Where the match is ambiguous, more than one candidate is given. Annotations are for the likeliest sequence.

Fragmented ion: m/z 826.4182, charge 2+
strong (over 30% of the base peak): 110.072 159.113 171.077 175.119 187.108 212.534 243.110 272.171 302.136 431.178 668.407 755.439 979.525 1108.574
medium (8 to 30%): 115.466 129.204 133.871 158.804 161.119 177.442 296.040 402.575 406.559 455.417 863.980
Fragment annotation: 110.072 = immonium H, 159.113 = a2, 175.119 = y1, 187.108 = b2, 272.171 = y2, 302.136 = b3, 431.178 = b4, 668.407 = y6, 755.439 = y7, 979.525 = y9, 1108.574 = y10
Shortlist:
#1 SVDELESHSPLSVPR: 0.99
Chemical formula: C70H114N20O26
Monoisotopic mass: 1650.8213 Da
Mass error: +0.3 ppm
Explained intensity: 55%
Backbone bonds with an ion: 9 of 14
Specificity: one end was not made by the enzyme
Stretches of unproven order: S1-V2, S7-H8, P10-V13

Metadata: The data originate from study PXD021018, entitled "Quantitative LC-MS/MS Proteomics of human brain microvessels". The sample comes from Homo sapiens. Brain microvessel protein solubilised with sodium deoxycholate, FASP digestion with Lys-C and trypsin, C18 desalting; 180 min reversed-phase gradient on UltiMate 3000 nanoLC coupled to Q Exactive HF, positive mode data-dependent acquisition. Sample details: material: brain microvessels; extract: tryptic peptides (FASP). The proteins had been digested by trypsin. Fragmentation by HCD; spectra measured on Q Exactive HF.